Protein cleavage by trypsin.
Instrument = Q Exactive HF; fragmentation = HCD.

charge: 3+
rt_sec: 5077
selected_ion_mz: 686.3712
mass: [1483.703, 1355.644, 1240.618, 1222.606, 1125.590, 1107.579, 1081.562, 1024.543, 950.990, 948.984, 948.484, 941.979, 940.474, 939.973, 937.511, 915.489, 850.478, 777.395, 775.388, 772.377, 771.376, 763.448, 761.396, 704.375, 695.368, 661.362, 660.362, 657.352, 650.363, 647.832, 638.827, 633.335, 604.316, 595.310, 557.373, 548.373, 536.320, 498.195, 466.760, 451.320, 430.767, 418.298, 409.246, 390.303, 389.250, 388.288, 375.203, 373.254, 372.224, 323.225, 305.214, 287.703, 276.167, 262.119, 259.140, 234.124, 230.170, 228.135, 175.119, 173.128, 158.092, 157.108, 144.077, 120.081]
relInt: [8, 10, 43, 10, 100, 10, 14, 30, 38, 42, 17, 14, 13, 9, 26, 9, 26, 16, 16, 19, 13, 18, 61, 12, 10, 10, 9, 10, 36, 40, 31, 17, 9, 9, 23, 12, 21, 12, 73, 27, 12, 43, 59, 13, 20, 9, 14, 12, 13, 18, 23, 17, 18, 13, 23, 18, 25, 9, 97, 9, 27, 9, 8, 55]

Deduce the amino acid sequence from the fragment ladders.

Precursor m/z = 686.3712, charge = 3+, neutral mass = 2056.092 Da.

y series, reading in from the C-terminus, initial value water plus a proton (19.018):
y1 175.119: +156.101 = R
y2 276.167: +101.048 = T
y3 389.250: +113.083 = L/I
y4 536.320: +147.070 = F
y5 650.363: +114.043 = N
y6 763.448: +113.085 = L/I
y7 850.478: +87.030 = S
y8 937.511: +87.033 = S
y9 1024.543: +87.032 = S
y10 1125.590: +101.047 = T
y11 1240.618: +115.028 = D
y12 1355.644: +115.026 = D
y13 1483.703: +128.059 = Q
From the last y ion to the whole peptide (MH+): 573.40 = a gap consistent with L/I + R, after taking off the terminal +304.21

What the steps support is <gap 573.40>QDDTSSSLNFLTR; they leave the rest open. Each L may be isoleucine.

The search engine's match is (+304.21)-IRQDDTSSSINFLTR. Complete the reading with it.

573.40: (+304.21)-IR, 573.392 by calculation
Whole peptide: calculated 2056.087 Da, measured 2056.092.

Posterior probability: 0.99
Annotation:
120.081 → imm(F)
157.108 → y1-H2O
158.092 → y1-NH3
175.119 → y1
228.135 → int(IN)
234.124 → int(NF-CO)
259.140 → y2-NH3
262.119 → int(NF)
276.167 → y2
287.703 → b2^2
305.214 → cleaved tag
372.224 → y3-NH3
375.203 → int(INF)
389.250 → y3
390.303 → a1
409.246 → b4^2
418.298 → b1
466.760 → b5^2
536.320 → y4
557.373 → b2-NH3
595.310 → b8-H2O^2
604.316 → b8^2
633.335 → y5-NH3
638.827 → b9-H2O^2
647.832 → b9^2
650.363 → y5
695.368 → b10-H2O^2
704.375 → b10^2
761.396 → b11^2
763.448 → y6
850.478 → y7
915.489 → b5-NH3
937.511 → y8
1024.543 → y9
1107.579 → y10-H2O
1125.590 → y10
1222.606 → y11-H2O
1240.618 → y11
1355.644 → y12
1483.703 → y13